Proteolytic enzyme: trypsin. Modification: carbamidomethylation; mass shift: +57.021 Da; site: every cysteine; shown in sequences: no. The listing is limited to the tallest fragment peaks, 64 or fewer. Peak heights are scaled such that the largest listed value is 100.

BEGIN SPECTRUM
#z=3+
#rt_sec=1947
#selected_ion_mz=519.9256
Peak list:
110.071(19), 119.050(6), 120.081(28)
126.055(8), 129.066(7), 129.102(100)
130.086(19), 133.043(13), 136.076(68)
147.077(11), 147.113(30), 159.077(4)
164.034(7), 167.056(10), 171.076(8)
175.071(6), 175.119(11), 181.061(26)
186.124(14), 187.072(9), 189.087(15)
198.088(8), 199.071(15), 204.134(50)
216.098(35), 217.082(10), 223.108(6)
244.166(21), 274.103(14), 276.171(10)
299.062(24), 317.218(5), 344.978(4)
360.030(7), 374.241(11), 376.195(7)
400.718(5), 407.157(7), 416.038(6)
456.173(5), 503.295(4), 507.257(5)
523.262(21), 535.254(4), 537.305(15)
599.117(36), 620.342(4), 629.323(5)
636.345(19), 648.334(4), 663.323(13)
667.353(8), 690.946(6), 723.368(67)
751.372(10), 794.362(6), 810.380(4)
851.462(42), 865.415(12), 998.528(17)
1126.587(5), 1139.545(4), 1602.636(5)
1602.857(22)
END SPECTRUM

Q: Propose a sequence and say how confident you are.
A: SQSEGAFKGEYGIGK
Confidence: high, 99%

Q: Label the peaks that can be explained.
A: 120.081 = imm. F, 129.066 = internal GA, 129.102 = y1-H2O, 130.086 = y1-NH3, 136.076 = imm. Y, 147.113 = y1, 159.077 = internal EG-CO, 186.124 = y2-H2O, 187.072 = internal EG, 189.087 = internal SE-CO, 198.088 = b2-H2O, 199.071 = b2-NH3, 204.134 = y2, 216.098 = b2, 217.082 = internal SE, 274.103 = internal SEG, 276.171 = internal FK, 317.218 = y3, 374.241 = y4, 407.157 = internal GEYG, 537.305 = y5, 648.334 = y6-H2O, 663.323 = y13-NH3(2+), 723.368 = y7, 851.462 = y8, 998.528 = y9, 1126.587 = y11